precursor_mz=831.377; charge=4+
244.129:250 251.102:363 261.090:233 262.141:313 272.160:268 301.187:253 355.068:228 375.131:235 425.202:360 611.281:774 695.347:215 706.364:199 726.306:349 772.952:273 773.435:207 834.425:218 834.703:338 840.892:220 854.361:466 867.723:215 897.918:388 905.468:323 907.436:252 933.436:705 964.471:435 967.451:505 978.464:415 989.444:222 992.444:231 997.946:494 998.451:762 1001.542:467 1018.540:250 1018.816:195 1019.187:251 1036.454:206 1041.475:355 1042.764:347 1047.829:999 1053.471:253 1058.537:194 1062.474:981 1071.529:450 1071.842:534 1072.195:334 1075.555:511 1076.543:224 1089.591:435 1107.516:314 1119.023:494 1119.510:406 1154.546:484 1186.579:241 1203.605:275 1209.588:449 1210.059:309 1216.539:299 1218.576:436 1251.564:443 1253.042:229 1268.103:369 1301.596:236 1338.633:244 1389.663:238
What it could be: {"TVMENFVAFVDK(+14.02)C(+57.02)C(+57.02)AADDKEAC(+57.02)FAVEGPK": "45%", "TVMENFVAFVDKC(+57.02)C(+57.02)AADDK(+14.02)EAC(+57.02)FAVEGPK": "45%"}
Source protein: Albumin (ALB, P02769) | Organism: Bos taurus
Ion assignments for the first candidate: 301.187 [y3], 907.436 [y8], 978.464 [y9], 1107.516 [y10], 1251.564 [y22²⁺], 834.703 [y22³⁺], 867.723 [y23³⁺], 1041.475 [y27³⁺], 1218.576 [y11-NH3]
Likely co-fragmented peptide: LASYLDKVQALEEANNDLENKIQDWYDK/4 at m/z 832.16, with 262.141 [y2], 272.160 [b3], 425.202 [y3], 611.281 [y4], 726.306 [y5], 967.451 [y7], 1089.591 [b10], 1209.588 [y9], 1338.633 [y10]

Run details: The sample was prepared from Ectocarpus siliculosus. Conditions of this sample: strain: Ec32; material: histones from isolated nuclei; extract: acid-extracted histones, SDS-PAGE gel band, protease digest. The digest was prepared with trypsin. Acquired on Q Exactive HF-X with HCD.